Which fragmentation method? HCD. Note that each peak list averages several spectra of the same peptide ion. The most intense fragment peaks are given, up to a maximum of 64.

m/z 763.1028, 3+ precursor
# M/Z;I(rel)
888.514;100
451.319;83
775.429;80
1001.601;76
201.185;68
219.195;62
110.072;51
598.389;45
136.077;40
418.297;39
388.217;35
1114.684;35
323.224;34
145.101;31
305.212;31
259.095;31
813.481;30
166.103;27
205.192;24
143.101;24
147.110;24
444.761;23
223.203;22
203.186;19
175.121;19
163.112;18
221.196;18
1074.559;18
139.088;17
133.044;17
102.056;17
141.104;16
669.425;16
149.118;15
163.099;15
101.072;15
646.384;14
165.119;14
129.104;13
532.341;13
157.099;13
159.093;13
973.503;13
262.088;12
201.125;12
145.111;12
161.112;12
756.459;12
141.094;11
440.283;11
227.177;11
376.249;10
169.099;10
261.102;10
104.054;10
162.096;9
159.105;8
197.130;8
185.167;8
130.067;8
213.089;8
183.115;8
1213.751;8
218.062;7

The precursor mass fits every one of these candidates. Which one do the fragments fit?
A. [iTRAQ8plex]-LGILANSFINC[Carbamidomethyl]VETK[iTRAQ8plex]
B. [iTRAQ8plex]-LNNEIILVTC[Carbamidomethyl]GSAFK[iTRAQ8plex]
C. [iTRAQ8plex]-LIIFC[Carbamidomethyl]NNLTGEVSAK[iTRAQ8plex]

B.

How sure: 99%
Ion assignments: imm E = 102.056, imm C(cam) = 133.044, intact tag = 305.212, b1 = 418.297, y1 = 451.319, b2 = 532.341, y2 = 598.389, b3 = 646.384, y3 = 669.425, y4 = 756.459, b4 = 775.429, y5 = 813.481, b5 = 888.514, y6 = 973.503, b6 = 1001.601, y7 = 1074.559, b7 = 1114.684, b8 = 1213.751